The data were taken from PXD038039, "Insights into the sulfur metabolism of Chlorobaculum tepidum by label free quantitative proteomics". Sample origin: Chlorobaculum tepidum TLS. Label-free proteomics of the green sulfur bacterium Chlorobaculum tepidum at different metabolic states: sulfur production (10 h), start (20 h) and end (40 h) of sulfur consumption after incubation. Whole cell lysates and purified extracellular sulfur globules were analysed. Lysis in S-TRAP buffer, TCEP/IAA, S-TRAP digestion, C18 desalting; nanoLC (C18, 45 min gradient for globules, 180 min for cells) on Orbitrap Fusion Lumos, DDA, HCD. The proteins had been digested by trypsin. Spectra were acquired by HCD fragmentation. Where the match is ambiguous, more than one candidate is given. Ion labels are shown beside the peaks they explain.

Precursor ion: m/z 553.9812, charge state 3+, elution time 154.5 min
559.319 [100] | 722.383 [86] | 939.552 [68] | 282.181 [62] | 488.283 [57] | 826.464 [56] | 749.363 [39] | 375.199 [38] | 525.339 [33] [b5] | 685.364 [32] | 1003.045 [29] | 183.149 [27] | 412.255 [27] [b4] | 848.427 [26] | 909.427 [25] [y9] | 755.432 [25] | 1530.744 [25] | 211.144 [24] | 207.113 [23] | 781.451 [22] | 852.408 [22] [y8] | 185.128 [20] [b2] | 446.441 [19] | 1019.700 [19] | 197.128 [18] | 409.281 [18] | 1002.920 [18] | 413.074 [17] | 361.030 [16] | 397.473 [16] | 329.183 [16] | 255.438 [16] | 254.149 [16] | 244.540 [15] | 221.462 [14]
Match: LAVQILLGEGADYAVK
Estimated confidence: 0.90
Formula: C76H126N18O23
Monoisotopic mass: 1658.9243 Da
Bonds covered: 5 of 15
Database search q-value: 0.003
Protein's organism: Chlorobaculum tepidum
Observed mass: 1658.922 Da
Residues the ladder does not order: L1-A2, V3-Q4, E9-K16
Probable co-eluting peptide: KLVLDADALYAIAER [z=3] - y3 = 375.199; y4 = 488.283; y5 = 559.319; y6 = 722.383; b7 = 755.432; b8 = 826.464; b9 = 939.552